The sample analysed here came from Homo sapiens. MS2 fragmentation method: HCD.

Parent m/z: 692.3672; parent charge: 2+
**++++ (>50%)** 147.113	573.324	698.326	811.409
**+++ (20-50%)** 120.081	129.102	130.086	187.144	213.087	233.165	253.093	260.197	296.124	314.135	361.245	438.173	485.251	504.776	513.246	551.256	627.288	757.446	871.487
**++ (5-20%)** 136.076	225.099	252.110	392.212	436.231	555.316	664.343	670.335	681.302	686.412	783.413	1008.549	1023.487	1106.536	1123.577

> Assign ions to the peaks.
y1: 147.113
y2: 260.197
y3: 361.245
y5: 573.324
y6: 686.412
y7: 757.446
y8: 871.487
y9: 1008.549
y9 2+: 504.776
y10: 1123.577
b4: 513.246
b5: 627.288
b6: 698.326
b7: 811.409
b9: 1023.487
y1-H2O: 129.102
y1-NH3: 130.086
y5-H2O: 555.316
b6-NH3: 681.302
b10-H2O: 1106.536
a2: 233.165
a4: 485.251
a6: 670.335
a7: 783.413
internal PD: 213.087
internal DH-CO: 225.099
internal HN: 252.110
internal DH: 253.093
internal PDT-H2O: 296.124
internal PDT: 314.135
internal HNAL: 436.231
internal DHNA: 438.173
imm(F): 120.081

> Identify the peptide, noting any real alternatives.
FLDHNALPDTLK
Assignment confidence: secure, 99%

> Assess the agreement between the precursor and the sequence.
Expected m/z 692.3670; deviation +0.3 ppm.